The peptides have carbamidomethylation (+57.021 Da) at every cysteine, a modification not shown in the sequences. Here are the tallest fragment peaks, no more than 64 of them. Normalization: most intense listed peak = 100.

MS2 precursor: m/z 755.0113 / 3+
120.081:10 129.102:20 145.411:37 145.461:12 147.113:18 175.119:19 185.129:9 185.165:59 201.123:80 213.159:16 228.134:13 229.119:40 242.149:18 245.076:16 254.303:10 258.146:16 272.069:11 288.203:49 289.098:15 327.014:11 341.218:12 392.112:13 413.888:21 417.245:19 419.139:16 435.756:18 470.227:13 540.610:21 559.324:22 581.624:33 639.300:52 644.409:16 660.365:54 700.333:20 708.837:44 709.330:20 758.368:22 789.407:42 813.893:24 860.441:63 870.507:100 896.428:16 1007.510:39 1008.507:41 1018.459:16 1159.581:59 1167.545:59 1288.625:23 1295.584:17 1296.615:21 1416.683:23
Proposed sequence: VEDEM(+15.99)QVQECEPEKVEIR, 0.99
Formula: C92H151N25O37S2
Precursor mass error: -1.0 ppm
Cleavages seen: 10 of 17
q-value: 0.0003
Order not shown by the fragments: V1-E2, D3-Q6, C10-E11, P12-E13, K14-V15
Matched peaks:
- 175.119: y1
- 201.123: a2
- 229.119: b2
- 288.203: y2
- 392.112: int. DEM(+15.99)
- 417.245: y3
- 435.756: y7^2+
- 644.409: y5
- 700.333: y11-NH3^2+
- 708.837: y11^2+
- 758.368: y12^2+
- 813.893: y13-NH3^2+
- 870.507: y7
- 1159.581: y9
- 1288.625: y10
- 1416.683: y11

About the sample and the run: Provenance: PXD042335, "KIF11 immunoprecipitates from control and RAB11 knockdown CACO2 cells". This sample is of Homo sapiens origin. Conditions of this sample: strain: Caco2; material: cell lysate immunoprecipitate; genotype: RAB11 knockdown; treatment: anti-KIF11 immunoprecipitation. Digest: trypsin. Peptides were fragmented with HCD and the spectra were recorded on Q Exactive HF.